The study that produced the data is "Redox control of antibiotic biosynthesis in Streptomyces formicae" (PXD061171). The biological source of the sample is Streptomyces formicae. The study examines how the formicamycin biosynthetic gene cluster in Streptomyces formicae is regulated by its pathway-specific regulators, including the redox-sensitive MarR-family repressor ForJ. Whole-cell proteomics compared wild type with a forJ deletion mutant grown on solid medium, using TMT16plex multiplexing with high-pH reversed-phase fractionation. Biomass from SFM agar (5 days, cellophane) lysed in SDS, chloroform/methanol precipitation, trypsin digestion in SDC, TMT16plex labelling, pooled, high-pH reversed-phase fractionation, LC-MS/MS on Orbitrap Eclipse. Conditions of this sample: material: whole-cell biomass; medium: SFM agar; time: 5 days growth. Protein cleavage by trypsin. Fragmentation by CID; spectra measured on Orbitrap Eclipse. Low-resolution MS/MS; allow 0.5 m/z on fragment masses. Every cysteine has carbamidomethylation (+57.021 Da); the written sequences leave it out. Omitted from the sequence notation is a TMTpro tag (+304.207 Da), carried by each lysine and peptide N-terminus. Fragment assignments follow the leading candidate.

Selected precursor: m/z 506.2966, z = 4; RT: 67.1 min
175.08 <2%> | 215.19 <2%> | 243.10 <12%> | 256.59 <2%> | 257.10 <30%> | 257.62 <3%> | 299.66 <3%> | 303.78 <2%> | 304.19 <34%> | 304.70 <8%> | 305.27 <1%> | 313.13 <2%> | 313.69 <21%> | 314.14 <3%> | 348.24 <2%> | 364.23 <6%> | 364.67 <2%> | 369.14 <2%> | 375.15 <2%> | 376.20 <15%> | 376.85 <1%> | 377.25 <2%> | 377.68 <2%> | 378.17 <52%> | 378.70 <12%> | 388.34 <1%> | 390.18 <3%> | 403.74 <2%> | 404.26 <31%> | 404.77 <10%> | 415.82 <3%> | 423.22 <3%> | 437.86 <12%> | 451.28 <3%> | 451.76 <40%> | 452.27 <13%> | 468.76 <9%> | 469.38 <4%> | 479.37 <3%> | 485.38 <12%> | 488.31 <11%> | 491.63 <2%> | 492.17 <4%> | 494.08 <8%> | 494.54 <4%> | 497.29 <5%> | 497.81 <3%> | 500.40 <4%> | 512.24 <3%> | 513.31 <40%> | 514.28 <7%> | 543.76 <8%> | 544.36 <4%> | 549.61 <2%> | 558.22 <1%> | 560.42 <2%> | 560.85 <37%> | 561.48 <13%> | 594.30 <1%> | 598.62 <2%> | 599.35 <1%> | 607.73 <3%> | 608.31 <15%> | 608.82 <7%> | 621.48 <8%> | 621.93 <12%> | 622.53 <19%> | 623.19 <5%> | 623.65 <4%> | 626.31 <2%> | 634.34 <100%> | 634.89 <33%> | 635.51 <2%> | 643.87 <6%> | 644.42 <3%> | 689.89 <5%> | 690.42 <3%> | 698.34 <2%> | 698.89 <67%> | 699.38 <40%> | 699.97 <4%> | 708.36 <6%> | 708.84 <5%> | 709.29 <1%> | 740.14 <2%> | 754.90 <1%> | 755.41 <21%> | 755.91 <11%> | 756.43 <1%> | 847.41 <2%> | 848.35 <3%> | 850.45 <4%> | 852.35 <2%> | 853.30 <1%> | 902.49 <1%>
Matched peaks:
304.19,y2++
404.26,y4++
468.76,y5++
560.85,y7++
634.34,y8++
698.89,y9++
755.91,y10++
376.20,b1
513.31,b2
257.10,b2++
626.31,b3
313.69,b3++
378.17,b4++
451.76,b5++
643.87,b9++
708.36,b10++
485.38,a2
608.31,b8++ or b3-H2O
514.28,b2 isotope
Match: AHLEFLAEAEKR
Assignment confidence: confident
Modified residues: only the fixed ones; Monoisotopic mass: 2021.1555 Da; Mass error: +0.9 ppm; Explained intensity: 57%; Bonds covered: 9 of 11; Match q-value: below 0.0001; From protein: Threonine--tRNA ligase (thrS, A0A291Q4A5); Precursor neutral mass: 2021.157 Da; Residues whose order the peaks leave open: L6-A7, K11-R12